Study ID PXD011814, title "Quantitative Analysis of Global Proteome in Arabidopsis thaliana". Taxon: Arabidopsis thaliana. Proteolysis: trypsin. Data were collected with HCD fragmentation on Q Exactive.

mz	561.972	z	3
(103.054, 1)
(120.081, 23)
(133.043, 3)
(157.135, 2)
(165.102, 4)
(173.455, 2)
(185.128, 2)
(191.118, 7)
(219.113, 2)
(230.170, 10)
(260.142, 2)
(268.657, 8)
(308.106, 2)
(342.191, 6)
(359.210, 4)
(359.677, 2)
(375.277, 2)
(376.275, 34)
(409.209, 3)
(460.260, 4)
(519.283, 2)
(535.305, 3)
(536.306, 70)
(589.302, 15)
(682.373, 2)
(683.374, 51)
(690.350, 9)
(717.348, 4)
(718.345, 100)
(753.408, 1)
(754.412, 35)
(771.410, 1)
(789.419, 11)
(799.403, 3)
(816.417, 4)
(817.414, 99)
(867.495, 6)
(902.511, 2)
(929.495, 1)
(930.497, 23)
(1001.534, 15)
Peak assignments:
ion	m/z
y1 +K(tmt)	376.28
y2 +C(cam)	536.31
y2 2+	268.66
y3 +F	683.37
y3 2+	342.19
y4 +A	754.41
y5 +L	867.50
b1 +(tmt)-E	359.21
b2 +T	460.26
b3 +E	589.30
b4 +E	718.35
b5 +V	817.41
b6 +L	930.50
b7 +A	1001.53
y2-NH3	519.28
y2-NH3 2+	260.14
b5-H2O	799.40
a4	690.35
a5	789.42
internal LA-CO	157.14
internal LA	185.13
internal AF-CO	191.12
internal AF	219.11
internal FC(cam)	308.11
immonium F	120.08
immonium C(cam)	133.04
whole tag	230.17
Proposed peptides:
  (tmt)-ETEEVLAFC(cam)K(tmt) 99%
Formula: C69[13C]8H124N14[15N]2O23S
Calculated mass: 1682.8955 Da
Explained intensity: 94%
Bond coverage: 9 of 9
Order taken from the database: none